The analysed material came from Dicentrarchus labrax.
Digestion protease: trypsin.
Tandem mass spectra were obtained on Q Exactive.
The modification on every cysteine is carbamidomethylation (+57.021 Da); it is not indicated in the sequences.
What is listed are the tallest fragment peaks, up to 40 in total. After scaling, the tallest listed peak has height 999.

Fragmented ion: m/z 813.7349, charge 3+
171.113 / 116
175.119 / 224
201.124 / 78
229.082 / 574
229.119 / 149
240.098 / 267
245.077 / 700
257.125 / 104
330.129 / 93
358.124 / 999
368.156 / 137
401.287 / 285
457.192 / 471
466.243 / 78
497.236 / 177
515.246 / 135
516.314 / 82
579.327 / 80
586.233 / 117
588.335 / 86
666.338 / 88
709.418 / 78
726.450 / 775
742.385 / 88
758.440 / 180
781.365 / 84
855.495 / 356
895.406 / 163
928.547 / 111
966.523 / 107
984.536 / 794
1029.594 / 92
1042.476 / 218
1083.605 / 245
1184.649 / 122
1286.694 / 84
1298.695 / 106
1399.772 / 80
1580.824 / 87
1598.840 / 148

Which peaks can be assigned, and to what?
[(175.119, "y1"), (401.287, "y3"), (516.314, "y4"), (726.450, "y6"), (855.495, "y7"), (984.536, "y8"), (1083.605, "y9"), (1184.649, "y10"), (1298.695, "y11"), (229.082, "b2"), (358.124, "b3"), (457.192, "b4"), (586.233, "b5"), (709.418, "y6-NH3"), (966.523, "y8-H2O"), (742.385, "y13-NH3^2"), (1580.824, "y14-NH3"), (330.129, "a3"), (201.124, "int. TV"), (229.119, "int. EV"), (245.077, "int. DE"), (257.125, "int. QQ"), (515.246, "int. PTTNT")]

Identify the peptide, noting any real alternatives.
1. [Acetyl]-ADEVEQQPTTNTVEEPLDLIR, probability 99%

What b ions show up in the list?
b2, b3, b4 and b5.

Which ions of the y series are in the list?
y1, y3, y4, y6, y7, y8, y9, y10 and y11.